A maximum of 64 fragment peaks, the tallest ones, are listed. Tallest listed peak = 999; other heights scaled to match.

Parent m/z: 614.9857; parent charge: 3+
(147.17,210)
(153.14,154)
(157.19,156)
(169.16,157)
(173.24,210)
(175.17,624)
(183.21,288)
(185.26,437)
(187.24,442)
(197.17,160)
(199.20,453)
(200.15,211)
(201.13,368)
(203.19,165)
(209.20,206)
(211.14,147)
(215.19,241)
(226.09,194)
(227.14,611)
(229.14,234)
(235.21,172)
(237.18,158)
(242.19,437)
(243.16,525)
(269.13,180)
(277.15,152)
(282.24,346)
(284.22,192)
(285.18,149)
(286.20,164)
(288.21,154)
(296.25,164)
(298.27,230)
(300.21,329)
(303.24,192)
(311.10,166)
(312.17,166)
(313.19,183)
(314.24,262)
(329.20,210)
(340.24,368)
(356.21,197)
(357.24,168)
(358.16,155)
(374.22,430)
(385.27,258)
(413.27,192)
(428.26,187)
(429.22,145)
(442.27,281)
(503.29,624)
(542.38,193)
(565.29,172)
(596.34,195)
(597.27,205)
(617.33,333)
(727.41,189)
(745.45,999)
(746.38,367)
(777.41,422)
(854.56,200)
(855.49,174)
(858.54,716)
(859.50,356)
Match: IQAEVEDSIIELEAQR, 0.99
Chemical formula: C78H131N21O30; Monoisotopic mass: 1841.9371 Da; Error: -1.0 ppm; From protein: Myosin heavy chain, non-muscle isoform X1 (412092, A0A7M7GY82); Protein's organism: Apis mellifera; Neutral mass: 1841.935 Da; Stretches of unproven order: I1-Q2, V5-I9, E11-L12
Fragment annotation:
157.19: y_1-H2O or b_3²⁺
175.17: y_1
242.19: b_2
286.20: y_2-NH3
296.25: b_3-NH3
303.24: y_2
313.19: b_3
356.21: y_3-H2O
374.22: y_3
442.27: b_4
503.29: y_4
727.41: y_6-H2O
745.45: y_6
746.38: y_6 M+1
858.54: y_7
859.50: y_7 M+1

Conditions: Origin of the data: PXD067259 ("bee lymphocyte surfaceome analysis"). organism=Apis mellifera. Enzymatic digestion was performed using trypsin. Tandem mass spectra were obtained on Orbitrap Exploris 240 by means of HCD fragmentation. Fragments were measured at unit resolution, so match them within 0.5 m/z.